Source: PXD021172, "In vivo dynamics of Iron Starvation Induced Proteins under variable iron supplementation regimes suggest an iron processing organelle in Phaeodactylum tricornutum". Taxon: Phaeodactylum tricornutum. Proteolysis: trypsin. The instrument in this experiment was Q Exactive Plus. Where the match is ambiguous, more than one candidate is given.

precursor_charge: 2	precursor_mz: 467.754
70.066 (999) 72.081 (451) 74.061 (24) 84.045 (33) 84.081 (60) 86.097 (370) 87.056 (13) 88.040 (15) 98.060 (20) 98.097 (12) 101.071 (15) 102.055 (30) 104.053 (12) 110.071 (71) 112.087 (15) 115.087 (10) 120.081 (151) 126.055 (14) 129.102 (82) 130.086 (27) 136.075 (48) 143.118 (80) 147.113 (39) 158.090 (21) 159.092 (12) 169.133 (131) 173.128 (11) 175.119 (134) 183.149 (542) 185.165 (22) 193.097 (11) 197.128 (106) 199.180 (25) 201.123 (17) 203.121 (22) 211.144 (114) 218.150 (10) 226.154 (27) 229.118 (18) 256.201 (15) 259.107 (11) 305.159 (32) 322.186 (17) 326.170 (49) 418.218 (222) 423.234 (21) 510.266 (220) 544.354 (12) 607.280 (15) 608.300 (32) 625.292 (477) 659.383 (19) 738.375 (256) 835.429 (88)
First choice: VPIDSTFR
Chance of being right: 0.99
Other contenders: none found
Modifications: none | Elemental formula: C42H67N11O13 | Calculated monoisotopic mass: 933.4920 Da | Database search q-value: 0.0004 | Protein: Cell surface protein (PTTT1_LOCUS20250, A0A8J9T4P2) | Location: 181-188 | Precursor neutral mass: 933.493 Da
Identified fragments:
- immonium P, 70.066
- immonium V, 72.081
- immonium T, 74.061
- immonium L/I, 86.097
- immonium D, 88.040
- immonium R-NH3, 112.087
- immonium F, 120.081
- y1-NH3, 158.090
- a2, 169.133
- y1, 175.119
- internal-PI-CO, 183.149
- b2, 197.128
- internal-ID-CO, 201.123
- internal-PI, 211.144
- internal-ID, 229.118
- y2-NH3, 305.159
- y2, 322.186
- internal-PID, 326.170
- y7^2, 418.218
- y3, 423.234
- y4, 510.266
- y5-H2O, 607.280
- y5, 625.292
- y6, 738.375
- y7, 835.429